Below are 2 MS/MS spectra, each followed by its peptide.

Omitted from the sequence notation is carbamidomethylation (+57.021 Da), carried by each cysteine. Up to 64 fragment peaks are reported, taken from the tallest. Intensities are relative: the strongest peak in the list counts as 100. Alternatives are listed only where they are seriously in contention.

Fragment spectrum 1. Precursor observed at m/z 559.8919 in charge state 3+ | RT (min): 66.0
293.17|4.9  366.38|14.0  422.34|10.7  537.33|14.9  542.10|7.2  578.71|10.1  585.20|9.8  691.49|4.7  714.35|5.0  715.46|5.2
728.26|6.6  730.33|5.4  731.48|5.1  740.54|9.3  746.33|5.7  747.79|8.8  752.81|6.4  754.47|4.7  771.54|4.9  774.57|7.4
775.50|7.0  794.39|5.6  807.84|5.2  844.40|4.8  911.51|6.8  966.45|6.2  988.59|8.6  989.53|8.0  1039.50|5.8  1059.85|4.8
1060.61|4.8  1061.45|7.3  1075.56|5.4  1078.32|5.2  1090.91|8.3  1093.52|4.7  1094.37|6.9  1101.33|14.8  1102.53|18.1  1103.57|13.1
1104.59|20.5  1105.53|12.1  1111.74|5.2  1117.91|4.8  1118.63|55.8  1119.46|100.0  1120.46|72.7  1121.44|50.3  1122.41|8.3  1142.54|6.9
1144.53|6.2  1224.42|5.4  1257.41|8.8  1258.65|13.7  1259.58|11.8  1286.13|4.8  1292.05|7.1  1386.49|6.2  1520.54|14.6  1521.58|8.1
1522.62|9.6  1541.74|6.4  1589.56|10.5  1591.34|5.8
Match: M(+15.99)QEDWIEEECHR - 90%
PTMs: oxidation on M1
Molecular formula: C68H100N20O26S2
Backbone bonds with an ion: 5 of 11
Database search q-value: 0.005
Species: Mus musculus
Peaks accounted for: c2 = 293.17 | z6^2+ or c3 = 422.34 | c4 = 537.33 | z4 = 585.20 | c8 = 1094.37 | z8 = 1142.54 | z9 = 1257.41 | z10 = 1386.49 | c11 = 1520.54

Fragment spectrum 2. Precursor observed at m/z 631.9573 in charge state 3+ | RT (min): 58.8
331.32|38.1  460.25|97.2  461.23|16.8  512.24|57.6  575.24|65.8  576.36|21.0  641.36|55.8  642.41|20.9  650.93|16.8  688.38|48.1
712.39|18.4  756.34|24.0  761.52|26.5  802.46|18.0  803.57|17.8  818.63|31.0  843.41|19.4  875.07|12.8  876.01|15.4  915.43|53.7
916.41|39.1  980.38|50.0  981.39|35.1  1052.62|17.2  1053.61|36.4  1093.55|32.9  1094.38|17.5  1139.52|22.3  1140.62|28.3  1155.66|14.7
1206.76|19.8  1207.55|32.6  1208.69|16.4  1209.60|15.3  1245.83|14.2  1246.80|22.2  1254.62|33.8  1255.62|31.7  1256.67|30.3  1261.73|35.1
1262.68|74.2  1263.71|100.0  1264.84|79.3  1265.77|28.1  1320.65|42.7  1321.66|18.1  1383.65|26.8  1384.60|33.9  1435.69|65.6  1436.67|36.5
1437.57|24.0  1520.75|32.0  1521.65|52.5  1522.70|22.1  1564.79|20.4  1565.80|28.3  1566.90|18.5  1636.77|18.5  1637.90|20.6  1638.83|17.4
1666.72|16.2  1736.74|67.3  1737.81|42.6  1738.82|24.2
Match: ELDHEDSHLNLDETAR - 99%
PTMs: none
Molecular formula: C77H120N24O32
Backbone bonds with an ion: 14 of 15
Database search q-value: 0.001
Species: Mus musculus
Peaks accounted for: z3 = 331.32 | z4 = 460.25 | c4 = 512.24 | z5 = 575.24 | c5 = 641.36 | z6 = 688.38 | c6 = 756.34 | z7 = 802.46 | z14^2+ = 818.63 | c7 = 843.41 | z15^2+ = 875.07 | z8 = 915.43 | c8 = 980.38 | z9 = 1052.62 | c9 = 1093.55 | z10 = 1139.52 | c10 = 1207.55 | z11 = 1254.62 | c11 = 1320.65 | z12 = 1383.65 | c12 = 1435.69 | z13 = 1520.75 | c13 = 1564.79 | c15 = 1736.74

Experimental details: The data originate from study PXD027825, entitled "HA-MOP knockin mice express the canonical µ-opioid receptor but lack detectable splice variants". In terms of species, the sample is from Mus musculus. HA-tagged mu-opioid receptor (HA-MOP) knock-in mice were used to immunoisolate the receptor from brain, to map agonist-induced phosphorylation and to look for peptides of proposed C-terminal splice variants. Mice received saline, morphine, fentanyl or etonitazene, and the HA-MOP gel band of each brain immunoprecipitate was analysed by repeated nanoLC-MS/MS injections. The digesting enzyme was trypsin. Measured on LTQ Orbitrap Velos (ETD). Low-resolution MS/MS; allow 0.5 m/z on fragment masses.